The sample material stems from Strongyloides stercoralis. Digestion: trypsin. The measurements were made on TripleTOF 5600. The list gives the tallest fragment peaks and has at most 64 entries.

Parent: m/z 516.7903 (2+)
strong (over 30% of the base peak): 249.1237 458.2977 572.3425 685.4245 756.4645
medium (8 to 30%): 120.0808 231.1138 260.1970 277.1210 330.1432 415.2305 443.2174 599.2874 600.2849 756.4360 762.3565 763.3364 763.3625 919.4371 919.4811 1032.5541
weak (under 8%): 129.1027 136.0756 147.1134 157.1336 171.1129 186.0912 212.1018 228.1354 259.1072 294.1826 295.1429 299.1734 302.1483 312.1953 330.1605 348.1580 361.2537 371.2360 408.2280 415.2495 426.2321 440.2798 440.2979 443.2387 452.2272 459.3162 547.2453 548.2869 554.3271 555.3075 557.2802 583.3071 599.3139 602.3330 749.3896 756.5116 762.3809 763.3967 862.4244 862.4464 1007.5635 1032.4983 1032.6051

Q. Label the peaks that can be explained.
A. y1 147.1134, y2 260.1970, y4 458.2977, y5 572.3425, y6 685.4245, y7 756.4645, b2 277.1210, b3 348.1580, y1-H2O 129.1027, y4-H2O 440.2798, y5-H2O 554.3271, y5-NH3 555.3075, b2-H2O 259.1072, b3-H2O 330.1432, b5-H2O 557.2802, a2 249.1237, int. NP 212.1018, int. IN 228.1354, int. PTL-H2O 294.1826, int. AIN 299.1734, int. PTL 312.1953, immonium F 120.0808

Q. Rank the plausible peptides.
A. EFAINPTLK
Estimated confidence: 99%

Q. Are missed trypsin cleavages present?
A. No missed cleavages.

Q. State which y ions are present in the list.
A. y1, y2, y4, y5, y6 and y7.

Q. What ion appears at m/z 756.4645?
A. For m/z 756.4645, the assignment is y7: the last 7 residues (AINPTLK), charge 1+.

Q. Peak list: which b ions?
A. b2 and b3.